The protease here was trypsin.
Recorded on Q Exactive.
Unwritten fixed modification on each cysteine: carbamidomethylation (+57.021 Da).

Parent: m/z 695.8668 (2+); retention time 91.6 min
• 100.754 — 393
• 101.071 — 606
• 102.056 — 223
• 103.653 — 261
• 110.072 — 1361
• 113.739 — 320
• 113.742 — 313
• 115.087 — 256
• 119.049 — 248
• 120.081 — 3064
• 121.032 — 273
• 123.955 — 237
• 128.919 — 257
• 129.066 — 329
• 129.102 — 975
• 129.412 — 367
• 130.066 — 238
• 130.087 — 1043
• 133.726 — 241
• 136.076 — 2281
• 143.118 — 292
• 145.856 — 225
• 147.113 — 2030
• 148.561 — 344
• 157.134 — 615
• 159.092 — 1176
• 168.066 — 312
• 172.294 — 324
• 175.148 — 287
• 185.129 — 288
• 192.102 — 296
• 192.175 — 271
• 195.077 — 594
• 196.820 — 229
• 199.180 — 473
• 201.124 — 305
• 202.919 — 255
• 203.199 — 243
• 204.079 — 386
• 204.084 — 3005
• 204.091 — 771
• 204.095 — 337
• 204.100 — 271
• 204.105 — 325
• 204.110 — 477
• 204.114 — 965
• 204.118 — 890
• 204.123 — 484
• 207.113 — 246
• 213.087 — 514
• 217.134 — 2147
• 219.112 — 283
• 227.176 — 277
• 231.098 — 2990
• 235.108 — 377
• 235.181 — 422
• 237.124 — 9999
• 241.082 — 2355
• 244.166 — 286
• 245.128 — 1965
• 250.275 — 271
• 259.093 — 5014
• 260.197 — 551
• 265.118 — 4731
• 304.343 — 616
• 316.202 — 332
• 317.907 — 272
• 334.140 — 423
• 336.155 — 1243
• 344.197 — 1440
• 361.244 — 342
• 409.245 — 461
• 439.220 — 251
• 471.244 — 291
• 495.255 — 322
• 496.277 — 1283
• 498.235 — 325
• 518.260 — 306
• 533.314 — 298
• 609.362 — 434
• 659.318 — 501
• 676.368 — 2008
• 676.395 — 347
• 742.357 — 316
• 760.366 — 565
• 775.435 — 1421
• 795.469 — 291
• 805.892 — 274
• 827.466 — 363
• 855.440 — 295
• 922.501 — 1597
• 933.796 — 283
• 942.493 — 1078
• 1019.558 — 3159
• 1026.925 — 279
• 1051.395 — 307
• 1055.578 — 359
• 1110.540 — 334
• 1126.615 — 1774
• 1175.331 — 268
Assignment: TYALDFALSYVK
Chance of being right: 99%
Calculated mass: 1389.7180 Da
Precursor mass error: +0.7 ppm
Explained intensity: 36%
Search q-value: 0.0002
Observed mass: 1389.719 Da
Annotated peaks: 120.081 is F immonium | 129.102 is y1-H2O | 130.087 is y1-NH3 | 136.076 is Y immonium | 147.113 is y1 | 237.124 is a2 | 265.118 is b2 | 334.140 is internal DFA | 336.155 is b3 | 409.245 is y3 | 496.277 is y4 | 609.362 is y5 | 827.466 is y7 | 942.493 is y8 | 1055.578 is y9 | 1126.615 is y10